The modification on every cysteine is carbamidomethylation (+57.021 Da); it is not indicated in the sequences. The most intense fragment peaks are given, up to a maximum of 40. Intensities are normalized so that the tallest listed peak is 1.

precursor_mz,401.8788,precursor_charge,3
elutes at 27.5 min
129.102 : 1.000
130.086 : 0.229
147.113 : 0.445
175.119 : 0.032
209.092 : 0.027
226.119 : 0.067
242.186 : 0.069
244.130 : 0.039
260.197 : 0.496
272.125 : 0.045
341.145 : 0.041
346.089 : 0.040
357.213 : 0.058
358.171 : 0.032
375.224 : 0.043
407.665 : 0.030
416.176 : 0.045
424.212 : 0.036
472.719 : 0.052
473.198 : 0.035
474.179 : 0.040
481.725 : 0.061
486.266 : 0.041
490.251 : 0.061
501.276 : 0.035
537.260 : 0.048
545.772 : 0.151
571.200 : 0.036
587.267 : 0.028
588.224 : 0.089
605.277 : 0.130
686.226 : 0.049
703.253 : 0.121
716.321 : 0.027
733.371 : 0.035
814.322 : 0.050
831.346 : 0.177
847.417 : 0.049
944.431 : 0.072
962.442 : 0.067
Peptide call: IKDNKDDDIK
Confidence in the match: near certain, 99%
Next best: none
PTMs: none; Calculated mass: 1202.6143 Da; Precursor error: +0.2 ppm; Explained intensity: 78%; Observed mass: 1202.615 Da; Order taken from the database: none
Peak annotations:
ion	m/z
y1	147.11
y2	260.20
y3	375.22
y4	490.25
y5	605.28
y6	733.37
y7	847.42
y7^2	424.21
y8	962.44
y8^2	481.73
y9^2	545.77
b2	242.19
b3	357.21
b8	944.43
b8^2	472.72
y1-18	129.10
y1-17	130.09
y5-18	587.27
y9-17^2	537.26
KD internal	244.13
DDD internal	346.09
KDN internal	358.17
DNKD internal	473.20
KDNK internal	486.27

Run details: Cleavage enzyme: trypsin. Fragmentation: HCD; instrument: Orbitrap Exploris 480.